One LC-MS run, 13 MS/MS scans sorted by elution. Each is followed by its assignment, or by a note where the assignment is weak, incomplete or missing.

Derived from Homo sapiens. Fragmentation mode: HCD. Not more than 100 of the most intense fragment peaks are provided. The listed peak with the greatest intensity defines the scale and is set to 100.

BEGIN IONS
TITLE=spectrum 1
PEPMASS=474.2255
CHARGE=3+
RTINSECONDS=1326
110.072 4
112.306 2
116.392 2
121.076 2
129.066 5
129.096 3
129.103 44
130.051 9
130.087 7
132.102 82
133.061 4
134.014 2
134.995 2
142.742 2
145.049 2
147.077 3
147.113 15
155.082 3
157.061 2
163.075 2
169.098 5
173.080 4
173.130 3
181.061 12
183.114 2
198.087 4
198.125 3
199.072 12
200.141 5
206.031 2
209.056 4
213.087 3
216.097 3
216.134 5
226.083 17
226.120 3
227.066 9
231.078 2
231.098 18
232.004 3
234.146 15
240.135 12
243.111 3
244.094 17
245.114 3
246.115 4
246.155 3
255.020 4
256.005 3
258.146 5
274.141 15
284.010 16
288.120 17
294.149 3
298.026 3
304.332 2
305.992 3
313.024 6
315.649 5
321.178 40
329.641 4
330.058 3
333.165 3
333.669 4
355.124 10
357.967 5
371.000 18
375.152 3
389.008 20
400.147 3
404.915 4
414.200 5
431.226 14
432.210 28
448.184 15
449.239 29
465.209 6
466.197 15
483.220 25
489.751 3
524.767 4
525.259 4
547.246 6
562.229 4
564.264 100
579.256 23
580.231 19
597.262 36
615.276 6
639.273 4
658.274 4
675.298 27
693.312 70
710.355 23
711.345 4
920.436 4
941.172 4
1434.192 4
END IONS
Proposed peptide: ENEKNLEDQSSK
ID confidence: 0.99
Peak identities:
147.113: y1
234.146: y2
321.178: y3
449.239: y4
564.264: y5
693.312: y6
920.436: y8
524.767: y9++
244.094: b2
615.276: b5
129.103: y1-H2O
130.087: y1-NH3
216.134: y2-H2O
431.226: y4-H2O
432.210: y4-NH3
675.298: y6-H2O
226.083: b2-H2O
227.066: b2-NH3
355.124: b3-H2O
483.220: b4-H2O
597.262: b5-H2O
710.355: b6-H2O
216.097: a2
240.135: int(EK-H2O)
258.146: int(EK)

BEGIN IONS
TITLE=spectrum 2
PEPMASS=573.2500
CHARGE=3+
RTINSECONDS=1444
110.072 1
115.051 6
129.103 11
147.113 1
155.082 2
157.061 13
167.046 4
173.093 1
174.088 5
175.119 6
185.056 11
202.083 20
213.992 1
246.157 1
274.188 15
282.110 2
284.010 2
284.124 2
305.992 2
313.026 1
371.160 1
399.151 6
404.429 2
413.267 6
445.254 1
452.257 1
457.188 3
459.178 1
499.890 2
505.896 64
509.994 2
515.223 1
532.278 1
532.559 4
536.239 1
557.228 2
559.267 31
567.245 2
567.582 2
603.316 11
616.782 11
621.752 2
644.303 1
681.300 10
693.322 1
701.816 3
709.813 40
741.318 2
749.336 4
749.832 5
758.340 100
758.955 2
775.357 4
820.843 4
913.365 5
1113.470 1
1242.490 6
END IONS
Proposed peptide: SN(deam)PGEDARDGDAEEVR
ID confidence: 0.60
Also possible: SNPGEDARDGDAEEVR isolated at M+1 (0.40)
A deamidated peptide is hard to tell from a heavier isotope of the unmodified one.
Peak identities (best match):
175.119: y1
274.188: y2
532.278: y4
603.316: y5
775.357: y7
559.267: y10++
616.782: y11++
681.300: y12++
709.813: y13++
758.340: y14++
505.896: y14+++
749.336: y14-H2O++
749.832: y14-NH3++
185.056: b2-H2O
282.110: b3-H2O
567.245: precursor-H2O+++
155.082: int(PG)
284.124: int(PGE)
399.151: int(N(deam)PGE)
567.582: precursor-H2O+++ isotope

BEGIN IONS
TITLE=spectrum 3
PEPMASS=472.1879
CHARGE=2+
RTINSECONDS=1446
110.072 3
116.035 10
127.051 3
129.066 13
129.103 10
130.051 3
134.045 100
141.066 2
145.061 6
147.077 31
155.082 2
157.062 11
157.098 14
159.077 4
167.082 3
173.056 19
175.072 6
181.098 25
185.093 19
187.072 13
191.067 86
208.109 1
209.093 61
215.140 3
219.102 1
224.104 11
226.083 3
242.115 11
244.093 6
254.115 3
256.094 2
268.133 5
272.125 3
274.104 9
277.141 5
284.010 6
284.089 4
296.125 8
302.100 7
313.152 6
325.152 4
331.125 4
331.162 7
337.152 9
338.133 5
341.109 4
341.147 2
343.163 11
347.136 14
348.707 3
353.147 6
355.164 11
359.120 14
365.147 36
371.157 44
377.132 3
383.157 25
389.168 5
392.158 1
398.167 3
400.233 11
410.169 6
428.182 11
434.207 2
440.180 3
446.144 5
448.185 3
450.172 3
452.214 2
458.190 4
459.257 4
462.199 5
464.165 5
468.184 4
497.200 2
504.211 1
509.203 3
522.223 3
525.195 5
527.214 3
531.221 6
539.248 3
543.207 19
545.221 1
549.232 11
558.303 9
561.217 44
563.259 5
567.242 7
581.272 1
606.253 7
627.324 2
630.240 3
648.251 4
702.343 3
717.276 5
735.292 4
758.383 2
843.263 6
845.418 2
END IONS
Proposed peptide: (pyro)-QPSSPSGEGD
ID confidence: 0.99
Peak identities:
134.045: y1
191.067: y2
377.132: y4
464.165: y5
561.217: y6
648.251: y7
209.093: b2
296.125: b3
383.157: b4
567.242: b6
116.035: y1-H2O
173.056: y2-H2O
302.100: y3-H2O
359.120: y4-H2O
543.207: y6-H2O
630.240: y7-H2O
717.276: y8-H2O
365.147: b4-H2O
462.199: b5-H2O
549.232: b6-H2O
606.253: b7-H2O
181.098: a2
268.133: a3
355.164: a4
539.248: a6
127.051: int(SG-H2O)
145.061: int(SG)
147.077: int(SS-CO)
157.062: int(SS-H2O)
157.098: int(PS-CO)
159.077: int(GE-CO)
167.082: int(PS-H2O)
175.072: int(SS)
185.093: int(PS)
187.072: int(GE)
224.104: int(PSG-H2O)
226.083: int(GEG-H2O)
242.115: int(PSG)
244.093: int(GEG)
254.115: int(PSS-H2O)
256.094: int(SGE-H2O)
272.125: int(PSS)
274.104: int(SGE)
331.125: int(SGEG)
371.157: int(PSGE)
428.182: int(PSGEG)

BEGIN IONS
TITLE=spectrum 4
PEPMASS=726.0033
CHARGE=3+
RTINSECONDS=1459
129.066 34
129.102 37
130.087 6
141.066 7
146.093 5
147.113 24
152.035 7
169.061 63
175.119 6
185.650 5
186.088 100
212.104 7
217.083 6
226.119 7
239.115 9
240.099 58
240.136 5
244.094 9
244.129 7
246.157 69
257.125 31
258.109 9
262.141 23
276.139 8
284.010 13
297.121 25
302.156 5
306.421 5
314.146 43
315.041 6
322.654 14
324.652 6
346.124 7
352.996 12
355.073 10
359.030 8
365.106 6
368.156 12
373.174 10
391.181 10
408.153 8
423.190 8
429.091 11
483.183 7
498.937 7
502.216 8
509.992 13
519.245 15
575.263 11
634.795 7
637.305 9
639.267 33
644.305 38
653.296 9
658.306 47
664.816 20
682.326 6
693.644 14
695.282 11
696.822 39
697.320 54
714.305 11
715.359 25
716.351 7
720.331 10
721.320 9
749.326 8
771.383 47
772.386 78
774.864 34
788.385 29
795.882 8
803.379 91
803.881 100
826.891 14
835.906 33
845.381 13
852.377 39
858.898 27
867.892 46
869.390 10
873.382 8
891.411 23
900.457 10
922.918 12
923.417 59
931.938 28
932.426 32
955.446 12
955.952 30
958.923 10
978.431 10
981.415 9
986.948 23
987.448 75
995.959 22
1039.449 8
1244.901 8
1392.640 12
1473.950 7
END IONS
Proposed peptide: GQQQEGGVSEEM(ox)KGPVQEDK
ID confidence: 0.99
Peak identities:
147.113: y1
262.141: y2
391.181: y3
519.245: y4
715.359: y6
772.386: y7
653.296: y11++
1392.640: y12
696.822: y12++
774.864: y14++
803.379: y15++
867.892: y16++
931.938: y17++
995.959: y18++
186.088: b2
314.146: b3
129.102: y1-H2O
130.087: y1-NH3
244.129: y2-H2O
373.174: y3-H2O
502.216: y4-NH3
644.305: y11-H2O++
771.383: y15-CH4SO++
858.898: y16-H2O++
922.918: y17-H2O++
923.417: y17-NH3++
986.948: y18-H2O++
987.448: y18-NH3++
169.061: b2-NH3
297.121: b3-NH3
720.331: precursor-NH3+++
217.083: int(SE)
240.099: int(QE-H2O)
244.094: int(EGG)
257.125: int(QQ)
258.109: int(QE)
276.139: int(M(ox)K)
346.124: int(SEE)
697.320: y12++ isotope
803.881: y15++ isotope

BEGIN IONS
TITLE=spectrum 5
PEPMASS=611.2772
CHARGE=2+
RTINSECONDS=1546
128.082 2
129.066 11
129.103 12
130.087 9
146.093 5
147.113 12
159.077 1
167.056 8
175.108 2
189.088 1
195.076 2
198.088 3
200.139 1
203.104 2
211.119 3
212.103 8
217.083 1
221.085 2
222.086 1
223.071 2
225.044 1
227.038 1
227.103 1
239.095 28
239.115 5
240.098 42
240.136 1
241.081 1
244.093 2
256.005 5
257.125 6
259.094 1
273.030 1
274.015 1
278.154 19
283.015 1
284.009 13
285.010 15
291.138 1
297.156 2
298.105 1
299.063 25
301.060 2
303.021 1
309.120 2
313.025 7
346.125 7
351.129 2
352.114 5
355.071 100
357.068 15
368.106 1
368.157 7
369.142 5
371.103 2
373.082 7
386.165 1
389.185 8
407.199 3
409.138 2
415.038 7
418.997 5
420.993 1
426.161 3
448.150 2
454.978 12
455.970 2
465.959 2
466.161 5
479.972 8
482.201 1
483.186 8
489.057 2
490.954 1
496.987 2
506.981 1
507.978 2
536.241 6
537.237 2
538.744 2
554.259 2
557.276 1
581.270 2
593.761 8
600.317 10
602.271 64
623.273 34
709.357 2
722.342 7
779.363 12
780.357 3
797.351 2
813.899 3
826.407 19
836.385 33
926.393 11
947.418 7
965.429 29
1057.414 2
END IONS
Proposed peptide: QQEGGVSEEMK
ID confidence: 0.99
Peak identities:
147.113: y1
278.154: y2
407.199: y3
536.241: y4
623.273: y5
722.342: y6
779.363: y7
836.385: y8
965.429: y9
257.125: b2
386.165: b3
129.103: y1-H2O
130.087: y1-NH3
389.185: y3-H2O
947.418: y9-H2O
239.115: b2-H2O
240.098: b2-NH3
368.157: b3-H2O
369.142: b3-NH3
426.161: b4-NH3
482.201: b5-H2O
483.186: b5-NH3
581.270: b6-H2O
797.351: b8-H2O
926.393: b9-H2O
602.271: precursor-H2O++
189.088: int(SE-CO)
217.083: int(SE)
241.081: int(EE-H2O)
244.093: int(EGG)
259.094: int(EE)
346.125: int(SEE)

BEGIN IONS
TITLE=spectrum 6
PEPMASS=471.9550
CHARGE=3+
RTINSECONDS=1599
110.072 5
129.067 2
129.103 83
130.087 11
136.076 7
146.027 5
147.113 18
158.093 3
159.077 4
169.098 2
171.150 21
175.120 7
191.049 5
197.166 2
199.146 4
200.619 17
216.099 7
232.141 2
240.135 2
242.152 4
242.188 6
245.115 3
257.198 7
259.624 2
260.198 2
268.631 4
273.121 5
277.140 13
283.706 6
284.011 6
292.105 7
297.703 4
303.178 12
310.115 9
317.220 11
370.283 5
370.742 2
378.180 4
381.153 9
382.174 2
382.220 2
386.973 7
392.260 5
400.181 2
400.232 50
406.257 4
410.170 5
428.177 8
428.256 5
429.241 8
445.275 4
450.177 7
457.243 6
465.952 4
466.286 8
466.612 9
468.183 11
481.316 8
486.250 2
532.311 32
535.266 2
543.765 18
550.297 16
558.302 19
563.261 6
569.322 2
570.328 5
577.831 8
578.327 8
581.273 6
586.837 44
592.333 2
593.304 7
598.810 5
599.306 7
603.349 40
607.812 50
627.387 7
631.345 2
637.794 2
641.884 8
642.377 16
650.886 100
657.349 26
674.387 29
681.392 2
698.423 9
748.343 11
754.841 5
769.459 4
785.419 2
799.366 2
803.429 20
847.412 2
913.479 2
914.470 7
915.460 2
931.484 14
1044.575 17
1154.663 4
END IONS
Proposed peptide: IKKIQEAASQGLK
ID confidence: 0.99
Peak identities:
147.113: y1
260.198: y2
317.220: y3
445.275: y4
532.311: y5
603.349: y6
674.387: y7
803.429: y8
931.484: y9
1044.575: y10
586.837: y11++
650.886: y12++
242.188: b2
370.283: b3
370.742: b6++
406.257: b7++
1154.663: b11
577.831: b11++
129.103: y1-H2O
130.087: y1-NH3
428.256: y4-NH3
785.419: y8-H2O
913.479: y9-H2O
914.470: y9-NH3
457.243: y9-H2O++
578.327: y11-NH3++
641.884: y12-H2O++
642.377: y12-NH3++
297.703: b5-NH3++
569.322: b11-NH3++
465.952: precursor-H2O+++
159.077: int(AS)
216.099: int(SQ)
242.152: int(IQ)
257.198: int(KK)
273.121: int(SQG)

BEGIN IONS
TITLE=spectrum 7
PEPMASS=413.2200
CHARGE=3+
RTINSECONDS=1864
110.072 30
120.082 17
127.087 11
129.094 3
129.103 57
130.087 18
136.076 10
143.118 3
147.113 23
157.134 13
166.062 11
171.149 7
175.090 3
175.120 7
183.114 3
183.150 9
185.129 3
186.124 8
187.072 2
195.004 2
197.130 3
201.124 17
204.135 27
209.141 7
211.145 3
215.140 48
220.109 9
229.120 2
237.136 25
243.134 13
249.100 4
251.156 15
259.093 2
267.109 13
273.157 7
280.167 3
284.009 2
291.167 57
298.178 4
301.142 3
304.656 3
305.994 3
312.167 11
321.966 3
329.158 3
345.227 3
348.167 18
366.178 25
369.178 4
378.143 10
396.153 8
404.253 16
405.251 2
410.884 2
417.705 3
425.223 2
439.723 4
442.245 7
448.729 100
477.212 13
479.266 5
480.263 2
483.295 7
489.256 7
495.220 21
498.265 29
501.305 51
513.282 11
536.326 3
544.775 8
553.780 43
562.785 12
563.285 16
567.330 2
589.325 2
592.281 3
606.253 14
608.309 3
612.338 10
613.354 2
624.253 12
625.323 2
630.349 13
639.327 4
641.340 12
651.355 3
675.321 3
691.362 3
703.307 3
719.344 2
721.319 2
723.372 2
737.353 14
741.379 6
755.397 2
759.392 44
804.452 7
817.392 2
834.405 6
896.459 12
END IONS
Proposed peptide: LEVHEEPLSGK
ID confidence: 0.99
Peak identities:
147.113: y1
204.135: y2
291.167: y3
404.253: y4
501.305: y5
251.156: y5++
630.349: y6
759.392: y7
896.459: y8
448.729: y8++
498.265: y9++
562.785: y10++
243.134: b2
479.266: b4
608.309: b5
304.656: b5++
737.353: b6
369.178: b6++
834.405: b7
417.705: b7++
129.103: y1-H2O
130.087: y1-NH3
186.124: y2-H2O
273.157: y3-H2O
483.295: y5-H2O
612.338: y6-H2O
741.379: y7-H2O
439.723: y8-H2O++
489.256: y9-H2O++
553.780: y10-H2O++
719.344: b6-H2O
215.140: a2
183.114: int(LS-H2O)
183.150: int(PL-CO)
201.124: int(LS)
209.141: int(VH-CO)
211.145: int(PL)
229.120: int(EV)
237.136: int(VH)
249.100: int(HE-H2O)
259.093: int(EE)
267.109: int(HE)
280.167: int(PLS-H2O)
298.178: int(PLS)
348.167: int(EVH-H2O)
366.178: int(EVH)
378.143: int(HEE-H2O)
396.153: int(HEE)
495.220: int(EVHE)
110.072: H immonium
563.285: y10++ isotope

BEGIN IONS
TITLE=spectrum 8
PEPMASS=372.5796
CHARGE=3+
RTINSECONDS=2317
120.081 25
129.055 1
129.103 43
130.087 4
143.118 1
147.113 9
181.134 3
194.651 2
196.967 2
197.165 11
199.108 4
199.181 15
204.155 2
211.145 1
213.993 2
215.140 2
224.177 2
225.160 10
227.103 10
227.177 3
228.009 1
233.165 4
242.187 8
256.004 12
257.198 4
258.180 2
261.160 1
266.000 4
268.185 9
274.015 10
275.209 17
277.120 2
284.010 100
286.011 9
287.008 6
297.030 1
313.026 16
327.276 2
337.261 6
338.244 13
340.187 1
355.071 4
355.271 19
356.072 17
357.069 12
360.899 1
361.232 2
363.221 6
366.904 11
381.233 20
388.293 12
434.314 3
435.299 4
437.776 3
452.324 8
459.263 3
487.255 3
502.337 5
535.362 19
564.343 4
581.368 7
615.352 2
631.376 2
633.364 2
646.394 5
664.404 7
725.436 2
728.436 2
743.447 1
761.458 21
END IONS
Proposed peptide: KLIPEFIKK
ID confidence: 0.99
Peak identities:
147.113: y1
275.209: y2
388.293: y3
194.651: y3++
535.362: y4
268.185: y4++
664.404: y5
761.458: y6
381.233: y6++
437.776: y7++
242.187: b2
355.271: b3
452.324: b4
581.368: b5
728.436: b6
129.103: y1-H2O
130.087: y1-NH3
257.198: y2-H2O
258.180: y2-NH3
646.394: y5-H2O
743.447: y6-H2O
224.177: b2-H2O
225.160: b2-NH3
337.261: b3-H2O
338.244: b3-NH3
434.314: b4-H2O
435.299: b4-NH3
564.343: b5-NH3
327.276: a3
366.904: precursor-NH3+++
199.108: int(PE-CO)
199.181: int(LI-CO)
211.145: int(IP)
227.103: int(PE)
227.177: int(LI)
233.165: int(FI-CO)
261.160: int(FI)
277.120: int(EF)
340.187: int(IPE)
487.255: int(IPEF)
615.352: int(PEFIK)
120.081: F immonium

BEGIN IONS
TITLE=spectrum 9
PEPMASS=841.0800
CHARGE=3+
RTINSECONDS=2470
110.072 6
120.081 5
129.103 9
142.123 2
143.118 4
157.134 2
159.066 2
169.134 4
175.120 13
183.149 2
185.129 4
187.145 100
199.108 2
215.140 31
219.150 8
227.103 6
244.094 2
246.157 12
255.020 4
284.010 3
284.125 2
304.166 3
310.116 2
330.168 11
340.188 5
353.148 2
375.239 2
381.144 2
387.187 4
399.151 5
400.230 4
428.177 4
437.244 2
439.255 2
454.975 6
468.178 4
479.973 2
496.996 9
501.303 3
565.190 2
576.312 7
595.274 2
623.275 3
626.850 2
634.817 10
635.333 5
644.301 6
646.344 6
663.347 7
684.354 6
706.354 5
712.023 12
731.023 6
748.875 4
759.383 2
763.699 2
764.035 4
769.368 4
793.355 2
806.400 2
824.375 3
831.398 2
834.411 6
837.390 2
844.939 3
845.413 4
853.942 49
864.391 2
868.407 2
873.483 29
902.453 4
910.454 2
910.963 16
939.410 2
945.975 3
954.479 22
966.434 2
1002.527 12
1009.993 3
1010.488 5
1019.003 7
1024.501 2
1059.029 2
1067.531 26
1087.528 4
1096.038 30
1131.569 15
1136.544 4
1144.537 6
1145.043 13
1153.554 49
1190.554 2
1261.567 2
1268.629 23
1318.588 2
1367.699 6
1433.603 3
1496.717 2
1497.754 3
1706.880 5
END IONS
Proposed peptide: TLDGPESNPLEVHEEPLSGKMEI
ID confidence: 0.90
Peak identities:
1497.754: y13
215.140: b2
330.168: b3
387.187: b4
1024.501: b10
1153.554: b11
824.375: b15++
845.413: y15-H2O++
902.453: y16-H2O++
945.975: y17-H2O++
1010.488: y18-H2O++
1059.029: y19-H2O++
1087.528: y20-H2O++
1145.043: y21-H2O++
595.274: b6-H2O
864.391: b16-NH3++
187.145: a2
284.125: int(GPE)
340.188: int(PLE)
399.151: int(DGPE)
428.177: int(PESN)
439.255: int(PLEV)
110.072: H immonium

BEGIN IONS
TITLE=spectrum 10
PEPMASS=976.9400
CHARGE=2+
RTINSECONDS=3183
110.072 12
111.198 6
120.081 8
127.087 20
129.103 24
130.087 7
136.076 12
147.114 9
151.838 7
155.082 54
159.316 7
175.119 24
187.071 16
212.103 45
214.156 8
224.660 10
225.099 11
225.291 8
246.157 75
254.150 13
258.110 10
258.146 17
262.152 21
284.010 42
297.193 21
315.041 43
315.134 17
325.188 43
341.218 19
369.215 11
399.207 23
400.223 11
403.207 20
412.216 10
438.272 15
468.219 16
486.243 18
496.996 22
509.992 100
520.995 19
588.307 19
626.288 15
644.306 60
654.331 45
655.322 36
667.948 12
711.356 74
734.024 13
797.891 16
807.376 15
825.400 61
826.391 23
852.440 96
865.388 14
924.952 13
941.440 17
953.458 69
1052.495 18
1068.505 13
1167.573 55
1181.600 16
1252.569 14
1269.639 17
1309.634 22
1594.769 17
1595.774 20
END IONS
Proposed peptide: (ac)-C(cam)GVGVEGEAVQNGPASHSR
ID confidence: 0.90
Peak identities:
175.119: y1
262.152: y2
399.207: y3
486.243: y4
654.331: y6
711.356: y7
825.400: y8
953.458: y9
1309.634: y13
655.322: y13++
1594.769: y16
797.891: y16++
807.376: y8-H2O
468.219: y9-H2O++
258.110: int(GEA)
110.072: H immonium
1595.774: y16 isotope

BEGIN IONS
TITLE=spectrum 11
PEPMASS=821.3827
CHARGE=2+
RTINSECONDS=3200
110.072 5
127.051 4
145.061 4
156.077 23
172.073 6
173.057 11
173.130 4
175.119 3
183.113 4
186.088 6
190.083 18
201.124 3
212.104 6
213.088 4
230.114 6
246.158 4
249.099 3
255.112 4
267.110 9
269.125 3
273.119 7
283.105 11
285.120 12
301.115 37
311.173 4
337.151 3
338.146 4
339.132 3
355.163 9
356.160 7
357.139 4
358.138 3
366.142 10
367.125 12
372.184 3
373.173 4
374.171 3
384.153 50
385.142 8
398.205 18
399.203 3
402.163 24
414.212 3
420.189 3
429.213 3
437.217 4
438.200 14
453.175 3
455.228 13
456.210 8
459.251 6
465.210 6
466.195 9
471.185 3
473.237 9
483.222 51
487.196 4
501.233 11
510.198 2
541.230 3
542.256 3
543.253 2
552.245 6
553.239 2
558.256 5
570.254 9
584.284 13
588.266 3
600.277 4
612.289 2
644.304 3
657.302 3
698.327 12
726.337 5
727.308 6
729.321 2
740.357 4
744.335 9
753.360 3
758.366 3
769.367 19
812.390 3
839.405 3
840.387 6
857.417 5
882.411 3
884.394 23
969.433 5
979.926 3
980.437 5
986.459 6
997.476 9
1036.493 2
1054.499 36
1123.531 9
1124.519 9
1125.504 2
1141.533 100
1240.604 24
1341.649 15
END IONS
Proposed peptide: N(deam)GQTVSGLDANWLEH
ID confidence: 0.98
Peak identities:
156.077: y1
285.120: y2
398.205: y3
584.284: y4
698.327: y5
769.367: y6
884.394: y7
997.476: y8
1054.499: y9
1141.533: y10
1240.604: y11
1341.649: y12
173.057: b2
301.115: b3
402.163: b4
501.233: b5
588.266: b6
758.366: b8
267.110: y2-H2O
1036.493: y9-H2O
1123.531: y10-H2O
612.289: y11-NH3++
283.105: b3-H2O
384.153: b4-H2O
483.222: b5-H2O
570.254: b6-H2O
740.357: b8-H2O
145.061: a2
273.119: a3
374.171: a4
473.237: a5
173.130: int(TV-CO)
183.113: int(TV-H2O)
186.088: int(GQ)
201.124: int(TV)
212.104: int(QT-H2O)
230.114: int(QT)
373.173: int(SGLD)
414.212: int(NWL)
429.213: int(WLE)
487.196: int(DANW)
110.072: H immonium

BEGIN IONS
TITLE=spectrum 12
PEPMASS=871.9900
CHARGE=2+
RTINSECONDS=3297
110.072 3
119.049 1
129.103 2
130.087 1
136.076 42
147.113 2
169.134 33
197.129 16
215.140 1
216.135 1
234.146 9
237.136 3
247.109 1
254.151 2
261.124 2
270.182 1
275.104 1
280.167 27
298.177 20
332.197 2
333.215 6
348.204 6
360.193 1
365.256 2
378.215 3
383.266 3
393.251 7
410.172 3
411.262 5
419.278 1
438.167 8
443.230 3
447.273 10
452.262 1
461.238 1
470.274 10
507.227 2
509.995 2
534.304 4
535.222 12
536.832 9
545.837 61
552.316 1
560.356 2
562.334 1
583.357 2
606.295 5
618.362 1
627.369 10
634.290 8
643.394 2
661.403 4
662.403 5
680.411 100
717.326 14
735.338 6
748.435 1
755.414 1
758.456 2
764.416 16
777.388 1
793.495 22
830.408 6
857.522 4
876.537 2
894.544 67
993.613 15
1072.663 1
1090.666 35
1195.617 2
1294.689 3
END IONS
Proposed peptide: (ac)-RQYYPVTIPLHVSK
ID confidence: 0.99
Peak identities:
147.113: y1
234.146: y2
333.215: y3
470.274: y4
583.357: y5
680.411: y6
793.495: y7
894.544: y8
993.613: y9
1090.666: y10
545.837: y10++
627.369: y11++
755.414: b12++
129.103: y1-H2O
130.087: y1-NH3
216.135: y2-H2O
452.262: y4-H2O
662.403: y6-H2O
876.537: y8-H2O
1072.663: y10-H2O
536.832: y10-H2O++
618.362: y11-H2O++
764.416: y13-NH3++
169.134: int(PV-CO)
197.129: int(PV)
215.140: int(TI)
237.136: int(HV)
261.124: int(YP)
280.167: int(PVT-H2O)
298.177: int(PVT)
348.204: int(PLH)
360.193: int(YPV)
411.262: int(PVTI)
447.273: int(PLHV)
461.238: int(YPVT)
534.304: int(PLHVS)
110.072: H immonium
136.076: Y immonium

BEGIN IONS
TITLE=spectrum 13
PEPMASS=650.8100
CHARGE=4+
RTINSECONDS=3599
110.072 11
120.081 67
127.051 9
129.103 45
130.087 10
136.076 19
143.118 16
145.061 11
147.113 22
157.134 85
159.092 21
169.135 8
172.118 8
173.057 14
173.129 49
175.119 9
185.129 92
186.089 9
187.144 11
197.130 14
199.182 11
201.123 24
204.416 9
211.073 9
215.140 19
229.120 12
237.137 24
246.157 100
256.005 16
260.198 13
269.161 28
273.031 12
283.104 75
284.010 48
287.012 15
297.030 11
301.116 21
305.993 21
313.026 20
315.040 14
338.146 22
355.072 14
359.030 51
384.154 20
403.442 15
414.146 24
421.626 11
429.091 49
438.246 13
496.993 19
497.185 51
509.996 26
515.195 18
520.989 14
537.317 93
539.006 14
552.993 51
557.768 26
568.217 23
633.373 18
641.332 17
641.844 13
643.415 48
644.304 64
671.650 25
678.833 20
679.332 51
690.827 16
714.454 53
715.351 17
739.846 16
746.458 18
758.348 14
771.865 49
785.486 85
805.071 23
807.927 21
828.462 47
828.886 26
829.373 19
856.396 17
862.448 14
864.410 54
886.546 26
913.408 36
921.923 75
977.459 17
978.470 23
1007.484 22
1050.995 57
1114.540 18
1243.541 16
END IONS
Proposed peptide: N(deam)GQTVSGLDANWLEHMSDHFRKG
ID confidence: 0.95
Peak identities:
977.459: y8
1114.540: y9
557.768: y9++
1243.541: y10
678.833: y11++
771.865: y12++
828.886: y13++
864.410: y14++
921.923: y15++
978.470: y16++
671.650: y17+++
173.057: b2
301.116: b3
913.408: y15-NH3++
283.104: b3-H2O
384.154: b4-H2O
145.061: a2
110.072: H immonium
120.081: F immonium
159.092: W immonium